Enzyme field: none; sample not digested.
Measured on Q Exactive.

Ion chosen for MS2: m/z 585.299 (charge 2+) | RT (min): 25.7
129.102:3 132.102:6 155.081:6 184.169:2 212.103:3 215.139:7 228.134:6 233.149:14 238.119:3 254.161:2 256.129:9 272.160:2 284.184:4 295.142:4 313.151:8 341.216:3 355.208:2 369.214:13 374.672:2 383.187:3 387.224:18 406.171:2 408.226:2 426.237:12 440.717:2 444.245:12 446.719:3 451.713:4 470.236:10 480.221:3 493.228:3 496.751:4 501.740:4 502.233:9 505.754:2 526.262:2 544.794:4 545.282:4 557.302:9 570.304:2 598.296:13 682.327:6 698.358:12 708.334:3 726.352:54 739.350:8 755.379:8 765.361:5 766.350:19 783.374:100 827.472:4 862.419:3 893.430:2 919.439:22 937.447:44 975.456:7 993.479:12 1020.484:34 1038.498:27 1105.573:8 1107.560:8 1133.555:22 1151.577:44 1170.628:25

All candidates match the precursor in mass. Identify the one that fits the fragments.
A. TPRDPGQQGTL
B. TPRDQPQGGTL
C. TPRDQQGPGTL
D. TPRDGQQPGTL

Candidate C. Totals of matched b and y ions: 7 for A, 8 for B, 12 for C and 9 for D.

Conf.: 99%
What each peak is: 132.102 (y1), 233.149 (y2), 387.224 (y4), 444.245 (y5), 355.208 (b3), 470.236 (b4), 598.296 (b5), 726.352 (b6), 783.374 (b7), 440.717 (b8^2), 937.447 (b9), 1038.498 (b10), 215.139 (y2-H2O), 272.160 (y3-H2O), 369.214 (y4-H2O), 426.237 (y5-H2O), 526.262 (y10-NH3^2), 765.361 (b7-H2O), 766.350 (b7-NH3), 383.187 (b7-H2O^2), 862.419 (b8-H2O), 919.439 (b9-H2O), 1020.484 (b10-H2O), 698.358 (a6), 755.379 (a7), 155.081 (internal GP), 212.103 (internal GPG), 238.119 (internal PGT-H2O), 254.161 (internal PR), 256.129 (internal PGT), 313.151 (internal GPGT), 682.327 (internal PRDQQG)